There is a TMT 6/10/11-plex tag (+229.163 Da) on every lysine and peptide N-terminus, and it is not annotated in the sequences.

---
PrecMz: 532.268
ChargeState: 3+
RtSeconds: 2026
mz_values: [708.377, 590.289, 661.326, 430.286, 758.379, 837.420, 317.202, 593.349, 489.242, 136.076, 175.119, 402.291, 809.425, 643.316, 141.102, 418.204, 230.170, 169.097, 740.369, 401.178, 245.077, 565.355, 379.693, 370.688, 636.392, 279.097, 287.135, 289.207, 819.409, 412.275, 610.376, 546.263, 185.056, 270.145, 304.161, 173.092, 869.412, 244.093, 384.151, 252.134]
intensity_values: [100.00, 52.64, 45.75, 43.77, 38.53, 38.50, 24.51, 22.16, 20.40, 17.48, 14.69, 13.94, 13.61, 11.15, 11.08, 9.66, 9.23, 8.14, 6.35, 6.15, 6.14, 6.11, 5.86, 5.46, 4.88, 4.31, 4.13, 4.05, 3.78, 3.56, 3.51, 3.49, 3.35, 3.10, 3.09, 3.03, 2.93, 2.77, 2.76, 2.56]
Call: SIYDEPATANER
ID confidence: 99%
Other possibilities: none close
Modifications: only the fixed ones; Calculated monoisotopic mass: 1593.7838 Da; Bonds covered: 11 of 11; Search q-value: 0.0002; From protein: Mf5 protein (Mf, Q9VFC7); Location: 58-69; Neutral mass: 1593.782 Da; Order not shown by the fragments: none
Peak labels:
708.377 → b4
590.289 → y5
661.326 → y6
430.286 → b2
758.379 → y7
837.420 → b5
317.202 → b1
593.349 → b3
489.242 → y4
136.076 → imm. Y
175.119 → y1
402.291 → a2
809.425 → a5
643.316 → y6-18
141.102 → int PA-28
418.204 → y3
230.170 → tag ion
169.097 → int PA
740.369 → y7-18
401.178 → y3-17
245.077 → int DE
565.355 → a3
379.693 → y7^2
370.688 → y7-18^2
279.097 → int YD
287.135 → y2-17
289.207 → a1
819.409 → b5-18
412.275 → b2-18
270.145 → int PAT
304.161 → y2
173.092 → int AT
869.412 → y8-18
244.093 → int NE
252.134 → int PAT-18

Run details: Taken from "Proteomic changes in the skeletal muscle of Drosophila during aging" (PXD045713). The sample derives from Drosophila melanogaster. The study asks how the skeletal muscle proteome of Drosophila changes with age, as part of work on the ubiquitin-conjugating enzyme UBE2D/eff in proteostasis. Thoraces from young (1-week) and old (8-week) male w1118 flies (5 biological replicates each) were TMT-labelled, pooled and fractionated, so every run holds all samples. Sample conditions: run type: fraction series; strain: w1118; material: thorax (skeletal muscle), male; mixed conditions: age 1 week and 8 weeks; fraction: 1. Enzyme: trypsin. Fragmentation: HCD; instrument: Orbitrap Fusion.